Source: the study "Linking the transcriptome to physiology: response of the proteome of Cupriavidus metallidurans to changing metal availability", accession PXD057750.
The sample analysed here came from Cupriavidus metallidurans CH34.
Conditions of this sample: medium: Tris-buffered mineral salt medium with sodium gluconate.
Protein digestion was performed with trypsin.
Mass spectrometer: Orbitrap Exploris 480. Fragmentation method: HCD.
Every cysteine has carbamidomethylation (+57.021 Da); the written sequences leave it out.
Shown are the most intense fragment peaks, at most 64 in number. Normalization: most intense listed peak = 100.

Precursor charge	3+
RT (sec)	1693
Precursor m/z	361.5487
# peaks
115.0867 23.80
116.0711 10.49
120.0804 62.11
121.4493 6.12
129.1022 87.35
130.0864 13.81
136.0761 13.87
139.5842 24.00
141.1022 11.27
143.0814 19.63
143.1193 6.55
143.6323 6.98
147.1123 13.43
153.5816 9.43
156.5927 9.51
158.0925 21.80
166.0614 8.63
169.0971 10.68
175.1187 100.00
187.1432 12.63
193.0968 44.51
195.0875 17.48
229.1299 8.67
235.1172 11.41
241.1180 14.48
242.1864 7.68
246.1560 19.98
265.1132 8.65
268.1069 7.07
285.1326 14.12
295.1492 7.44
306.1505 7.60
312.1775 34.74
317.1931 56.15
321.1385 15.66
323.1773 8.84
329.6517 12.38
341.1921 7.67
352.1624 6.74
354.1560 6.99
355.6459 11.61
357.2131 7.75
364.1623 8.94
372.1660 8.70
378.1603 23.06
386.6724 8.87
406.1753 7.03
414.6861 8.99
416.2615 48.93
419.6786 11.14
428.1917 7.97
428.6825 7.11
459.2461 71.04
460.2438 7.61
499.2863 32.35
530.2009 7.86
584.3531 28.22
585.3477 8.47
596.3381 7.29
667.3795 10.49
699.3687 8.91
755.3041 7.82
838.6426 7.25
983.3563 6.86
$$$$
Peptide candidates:
1. AALKDPAVAAR (secure)
Mods: none
Elemental formula: C47H83N15O14
Theoretical neutral mass: 1081.6244 Da
Matched intensity: 34%
Backbone bonds with an ion: 7 of 10
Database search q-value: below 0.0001
Organism: Cupriavidus metallidurans
Precursor neutral mass: 1081.624 Da
Annotation:
a2	115.0867
b2	143.0814
y1-17	158.0925
y1	175.1187
y2-17	229.1299
y2	246.1560
y3	317.1931
y7-18^2	341.1921
internal-LKD	357.2131
y4	416.2615
b5	499.2863
y6	584.3531
b6	596.3381
b7	667.3795